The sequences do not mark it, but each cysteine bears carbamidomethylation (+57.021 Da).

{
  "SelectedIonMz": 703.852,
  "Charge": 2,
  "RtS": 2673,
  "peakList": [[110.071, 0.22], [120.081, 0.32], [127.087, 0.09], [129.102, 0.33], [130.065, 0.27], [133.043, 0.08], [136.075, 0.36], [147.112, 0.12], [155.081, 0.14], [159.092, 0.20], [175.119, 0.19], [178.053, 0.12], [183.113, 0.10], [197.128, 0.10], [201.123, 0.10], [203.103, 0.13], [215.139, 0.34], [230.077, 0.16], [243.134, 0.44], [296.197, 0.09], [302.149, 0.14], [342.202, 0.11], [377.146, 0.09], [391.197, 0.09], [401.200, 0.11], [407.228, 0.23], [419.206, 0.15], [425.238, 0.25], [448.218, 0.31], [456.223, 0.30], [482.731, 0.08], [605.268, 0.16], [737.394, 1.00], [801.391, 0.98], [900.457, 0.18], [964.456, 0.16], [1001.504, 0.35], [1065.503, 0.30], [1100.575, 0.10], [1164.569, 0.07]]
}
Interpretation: ELVTYPVGEPM[Oxidation]R (confident)
Formula: C62H99N15O20S | Monoisotopic mass: 1405.6912 Da | Matched intensity: 62% | Bonds covered: 7 of 11 | Neutral mass: 1405.689 Da | Order taken from the database: E1-L2, P6-V7, G8-E9, P10-M11
Peak identities:
y(7)-64: 737.394
y(7): 801.391
b(2): 243.134
Imm-Y: 136.075
y(9)-64: 1001.504
a(2): 215.139
y(9): 1065.503
b(4)-18: 425.238
y(1): 175.119
y(8)-64: 900.457
y(8): 964.456
y(5): 605.268
y(3): 419.206
b(3): 342.202
y(7)^2+: 401.200
internal-VT: 201.123
internal-VT-18: 183.113
internal-PV: 197.128
y(10)-64: 1100.575
y(8)^2+: 482.731
y(10): 1164.569

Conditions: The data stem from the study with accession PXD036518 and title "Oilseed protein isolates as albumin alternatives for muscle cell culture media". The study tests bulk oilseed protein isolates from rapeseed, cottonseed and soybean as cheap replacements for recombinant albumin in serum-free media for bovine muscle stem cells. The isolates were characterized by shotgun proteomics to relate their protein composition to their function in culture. Conditions of this sample: organism: Brassica napus; material: rapeseed protein isolate; extract: alkaline extraction, acid precipitation, soluble at pH 7.2, ultrafiltration 3 kDa. The protease used was trypsin. The instrument was Orbitrap Exploris 480, and the fragmentation method was HCD.